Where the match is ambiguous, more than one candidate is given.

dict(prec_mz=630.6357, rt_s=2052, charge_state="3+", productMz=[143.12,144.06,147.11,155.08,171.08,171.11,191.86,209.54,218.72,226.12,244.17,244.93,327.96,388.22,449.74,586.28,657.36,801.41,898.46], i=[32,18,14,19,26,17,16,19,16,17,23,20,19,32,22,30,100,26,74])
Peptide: DGPPGPAGNTGAPGSP(ox)GVSGPK - low
Neutral mass: 1888.885 Da
Assignments: 147.11 (y1), 155.08 (internal GP), 171.08 (internal P(ox)G), 226.12 (internal GPA), 244.17 (y2), 388.22 (y4), 449.74 (y10++), 657.36 (y7), 801.41 (y9), 898.46 (y10)

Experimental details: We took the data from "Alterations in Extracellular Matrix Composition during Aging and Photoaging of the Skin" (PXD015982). Sample organism: Homo sapiens. Recorded for this sample: material: skin, forearm (sun-exposed); extract: insoluble ECM fraction (CNBr digest). Digestion of the proteins employed trypsin. Setup: LTQ Orbitrap Velos, HCD.